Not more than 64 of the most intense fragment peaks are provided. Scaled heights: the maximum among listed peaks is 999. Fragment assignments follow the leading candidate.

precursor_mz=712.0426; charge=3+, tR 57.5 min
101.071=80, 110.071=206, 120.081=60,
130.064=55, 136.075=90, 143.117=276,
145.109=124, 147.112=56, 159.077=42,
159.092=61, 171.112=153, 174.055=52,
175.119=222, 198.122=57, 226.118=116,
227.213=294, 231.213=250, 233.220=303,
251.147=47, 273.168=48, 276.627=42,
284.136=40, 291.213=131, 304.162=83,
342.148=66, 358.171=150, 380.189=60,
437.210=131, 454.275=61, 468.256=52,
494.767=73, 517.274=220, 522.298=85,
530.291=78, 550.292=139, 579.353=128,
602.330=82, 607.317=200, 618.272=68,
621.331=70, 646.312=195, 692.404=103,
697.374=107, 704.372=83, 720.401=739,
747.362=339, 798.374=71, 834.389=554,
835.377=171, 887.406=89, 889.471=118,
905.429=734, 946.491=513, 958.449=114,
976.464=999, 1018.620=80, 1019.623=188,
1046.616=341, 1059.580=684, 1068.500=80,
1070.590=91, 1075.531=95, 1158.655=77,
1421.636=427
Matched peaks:
| m/z | ion |
|---|---|
| 175.119 | y1 |
| 304.162 | y2 |
| 517.274 | y4 |
| 646.312 | y5 |
| 747.362 | y6 |
| 834.389 | y7 |
| 905.429 | y8 |
| 976.464 | y9 |
| 1075.531 | y10 |
| 171.112 | b2 |
| 607.317 | b6 |
| 720.401 | b7 |
| 946.491 | b9 |
| 1059.580 | b10 |
| 530.291 | b10^2 |
| 1158.655 | b11 |
| 887.406 | y8-H2O |
| 958.449 | y9-H2O |
| 143.117 | a2 |
| 692.404 | a7 |
| 159.077 | internal-AS |
| 251.147 | internal-HI |
| 380.189 | internal-IEH |
| 437.210 | internal-GIEH |
| 110.071 | imm. H |
Call: AVGIEHIPELVAASTENVER [firm]
Modifications: none
Chemical formula: C92H152N26O32
Monoisotopic mass: 2133.1066 Da
Mass error: -0.3 ppm
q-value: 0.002
Observed mass: 2133.106 Da

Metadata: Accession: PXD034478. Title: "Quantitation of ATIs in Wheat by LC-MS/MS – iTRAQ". Species listed for the study: Triticum aestivum and Triticum turgidum subsp. durum. Sample details: material: wholemeal flour (grain); extract: total extractable protein (50% 1-propanol, Tris-HCl, DTT), tryptic peptides; itraq mix: control cultivar (114, 116) and ATI-silenced line (115, 117). Protease: trypsin. Acquisition instrument: Q Exactive HF.